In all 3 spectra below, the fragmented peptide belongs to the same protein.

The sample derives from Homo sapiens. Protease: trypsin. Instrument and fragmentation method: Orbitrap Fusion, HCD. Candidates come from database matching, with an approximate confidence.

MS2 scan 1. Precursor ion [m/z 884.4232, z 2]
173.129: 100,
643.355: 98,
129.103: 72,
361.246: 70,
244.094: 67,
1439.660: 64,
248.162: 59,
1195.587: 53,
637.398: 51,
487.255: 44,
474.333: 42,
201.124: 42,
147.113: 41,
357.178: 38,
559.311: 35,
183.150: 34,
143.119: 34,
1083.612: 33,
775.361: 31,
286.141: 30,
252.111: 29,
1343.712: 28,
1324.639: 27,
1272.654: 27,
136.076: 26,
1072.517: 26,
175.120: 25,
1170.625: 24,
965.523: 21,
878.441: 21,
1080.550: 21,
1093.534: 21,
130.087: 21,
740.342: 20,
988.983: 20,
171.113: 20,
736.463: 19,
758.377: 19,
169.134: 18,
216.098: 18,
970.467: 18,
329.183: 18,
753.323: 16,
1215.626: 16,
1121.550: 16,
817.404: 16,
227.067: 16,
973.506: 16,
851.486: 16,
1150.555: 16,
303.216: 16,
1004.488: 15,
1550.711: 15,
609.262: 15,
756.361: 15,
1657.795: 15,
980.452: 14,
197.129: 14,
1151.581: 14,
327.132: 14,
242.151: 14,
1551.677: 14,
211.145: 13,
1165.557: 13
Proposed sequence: SLQDEDDNDVYILTK
Confidence in the match: 0.99
Alternatives: n/a
Labelled peaks: 173.129 is a2; 129.103 is y1-H2O; 361.246 is y3; 1439.660 is y12; 248.162 is y2; 1195.587 is y10; 637.398 is y5; 474.333 is y4; 201.124 is b2; 147.113 is y1; 357.178 is internal-LQD; 775.361 is y13-H2O++; 1324.639 is y11; 136.076 is Imm-Y; 1080.550 is y9; 130.087 is y1-NH3; 736.463 is y6; 329.183 is b3; 851.486 is y7

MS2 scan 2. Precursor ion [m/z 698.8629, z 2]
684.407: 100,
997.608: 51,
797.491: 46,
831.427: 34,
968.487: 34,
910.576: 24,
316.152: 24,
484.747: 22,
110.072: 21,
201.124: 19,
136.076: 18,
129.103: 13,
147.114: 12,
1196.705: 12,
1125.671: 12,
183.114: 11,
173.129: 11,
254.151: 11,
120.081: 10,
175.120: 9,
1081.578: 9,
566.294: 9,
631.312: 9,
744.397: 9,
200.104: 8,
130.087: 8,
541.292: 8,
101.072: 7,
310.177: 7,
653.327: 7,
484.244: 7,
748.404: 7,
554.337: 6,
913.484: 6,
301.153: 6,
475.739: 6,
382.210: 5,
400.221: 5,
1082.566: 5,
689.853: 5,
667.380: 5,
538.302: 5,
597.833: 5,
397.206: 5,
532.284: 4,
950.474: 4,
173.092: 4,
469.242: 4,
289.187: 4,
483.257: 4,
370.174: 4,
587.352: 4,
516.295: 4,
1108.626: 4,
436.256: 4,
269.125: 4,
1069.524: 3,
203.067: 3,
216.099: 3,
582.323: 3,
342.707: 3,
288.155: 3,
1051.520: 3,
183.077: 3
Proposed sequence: SDILHSIFSSYK
Confidence in the match: 0.99
Alternatives: n/a
Labelled peaks: 831.427 is y7; 968.487 is y8; 316.152 is b3; 484.747 is y8++; 110.072 is Imm-H; 201.124 is internal-SI; 136.076 is Imm-Y; 129.103 is y1-H2O; 147.114 is y1; 183.114 is internal-SI-H2O; 173.129 is internal-SI-CO; 120.081 is Imm-F; 1081.578 is y9; 566.294 is b5; 631.312 is y5; 744.397 is y6; 130.087 is y1-NH3; 541.292 is y9++; 310.177 is y2; 653.327 is b6; 484.244 is y4; 748.404 is b7-H2O; 913.484 is b8; 475.739 is y8-H2O++; 689.853 is prec-H2O++; 538.302 is a5; 597.833 is y10++; 397.206 is y3; 532.284 is y9-H2O++; 950.474 is y8-H2O; 203.067 is b2; 288.155 is a3

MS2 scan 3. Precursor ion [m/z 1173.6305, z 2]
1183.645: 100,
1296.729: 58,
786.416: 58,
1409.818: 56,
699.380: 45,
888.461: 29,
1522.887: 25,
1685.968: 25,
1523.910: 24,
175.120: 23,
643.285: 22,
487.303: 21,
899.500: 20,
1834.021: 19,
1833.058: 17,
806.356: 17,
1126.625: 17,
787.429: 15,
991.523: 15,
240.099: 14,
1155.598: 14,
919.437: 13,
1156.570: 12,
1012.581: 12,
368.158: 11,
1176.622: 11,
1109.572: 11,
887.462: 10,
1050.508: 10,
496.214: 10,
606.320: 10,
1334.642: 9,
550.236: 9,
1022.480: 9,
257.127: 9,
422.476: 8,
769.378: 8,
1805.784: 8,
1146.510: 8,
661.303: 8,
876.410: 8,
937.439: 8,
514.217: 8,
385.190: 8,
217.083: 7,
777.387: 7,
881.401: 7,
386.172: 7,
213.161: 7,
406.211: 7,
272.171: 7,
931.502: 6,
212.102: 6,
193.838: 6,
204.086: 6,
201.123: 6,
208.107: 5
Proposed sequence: EQQQFYLLLGNLLSPDNVVR
Confidence in the match: 0.99
Alternatives: n/a
Labelled peaks: 1183.645 is y11; 1296.729 is y12; 786.416 is y7; 1409.818 is y13; 699.380 is y6; 1522.887 is y14; 1685.968 is y15; 175.120 is y1; 643.285 is b5-H2O; 487.303 is y4; 899.500 is y8; 1833.058 is y16; 806.356 is b6-H2O; 1126.625 is y10; 240.099 is b2-H2O; 919.437 is b7-H2O; 1012.581 is y9; 368.158 is b3-H2O; 496.214 is b4-H2O; 257.127 is internal-QQ; 769.378 is y7-NH3; 661.303 is b5; 937.439 is b7; 386.172 is b3; 201.123 is internal-LS

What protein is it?
Importin-5 (IPO5, O00410).

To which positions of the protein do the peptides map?
EQQQFYLLLGNLLSPDNVVR (7-26), SLQDEDDNDVYILTK (827-841), SDILHSIFSSYK (843-854).

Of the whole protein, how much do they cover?
4% (47 of 1097 residues).